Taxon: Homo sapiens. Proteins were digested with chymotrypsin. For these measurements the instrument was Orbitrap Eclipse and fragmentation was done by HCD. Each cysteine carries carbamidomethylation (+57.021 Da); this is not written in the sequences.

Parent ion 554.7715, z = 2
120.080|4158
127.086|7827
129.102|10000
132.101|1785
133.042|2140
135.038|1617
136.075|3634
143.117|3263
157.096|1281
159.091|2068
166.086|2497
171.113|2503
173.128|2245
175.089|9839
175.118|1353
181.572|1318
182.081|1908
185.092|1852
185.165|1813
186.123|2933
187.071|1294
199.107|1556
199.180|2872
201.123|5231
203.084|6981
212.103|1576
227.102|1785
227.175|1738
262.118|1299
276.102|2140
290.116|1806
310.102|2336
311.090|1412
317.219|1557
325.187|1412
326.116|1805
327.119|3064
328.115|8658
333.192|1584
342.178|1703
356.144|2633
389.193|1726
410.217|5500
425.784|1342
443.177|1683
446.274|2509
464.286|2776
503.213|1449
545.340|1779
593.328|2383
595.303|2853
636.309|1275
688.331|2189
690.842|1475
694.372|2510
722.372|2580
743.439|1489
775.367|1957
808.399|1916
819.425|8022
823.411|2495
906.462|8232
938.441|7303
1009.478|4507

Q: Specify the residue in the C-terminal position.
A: Leucine or isoleucine, L/I.

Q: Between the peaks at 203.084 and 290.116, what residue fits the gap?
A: The gap comes to 87.032. The residue that fits is serine (S), residue mass 87.032.

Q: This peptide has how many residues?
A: It contains 10 residues.

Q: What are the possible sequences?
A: AMSPEEFGKL 99%

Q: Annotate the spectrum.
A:
132.101,y(1)
317.219,y(3)
464.286,y(4)
593.328,y(5)
722.372,y(6)
819.425,y(7)
410.217,y(7)++
906.462,y(8)
203.084,b(2)
290.116,b(3)
446.274,y(4)-H2O
175.089,a(2)
333.192,internal-FGK
356.144,internal-PEE
443.177,internal-SPEE
503.213,internal-PEEF
688.331,internal-PEEFGK
120.080,imm. F

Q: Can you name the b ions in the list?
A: b2 and b3.